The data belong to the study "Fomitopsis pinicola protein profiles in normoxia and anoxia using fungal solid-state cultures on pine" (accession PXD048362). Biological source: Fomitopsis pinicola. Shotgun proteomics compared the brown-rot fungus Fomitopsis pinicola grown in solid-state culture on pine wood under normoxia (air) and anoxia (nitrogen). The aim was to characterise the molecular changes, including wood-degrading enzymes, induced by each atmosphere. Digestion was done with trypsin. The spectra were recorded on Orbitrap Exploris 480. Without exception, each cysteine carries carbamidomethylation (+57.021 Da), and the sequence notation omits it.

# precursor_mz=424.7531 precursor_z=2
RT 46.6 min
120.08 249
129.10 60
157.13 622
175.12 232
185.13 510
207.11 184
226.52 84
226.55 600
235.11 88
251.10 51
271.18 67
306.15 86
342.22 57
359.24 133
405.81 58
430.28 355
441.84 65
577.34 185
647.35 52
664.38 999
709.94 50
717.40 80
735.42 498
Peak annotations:
175.12 y1
359.24 y3
430.28 y4
577.34 y5
664.38 y6
735.42 y7
185.13 b2
271.18 y2-NH3
342.22 y3-NH3
647.35 y6-NH3
717.40 y7-H2O
157.13 a2
207.11 internal SF-CO
235.11 internal SF
306.15 internal ASF
120.08 immonium F
Likeliest peptide: LASFAALR [0.99]
Chemical formula: C39H65N11O10; Monoisotopic mass: 847.4916 Da; Share of listed intensity explained: 82%; Bond coverage: 6 of 7; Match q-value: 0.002; Stretches of unproven order: A6-L7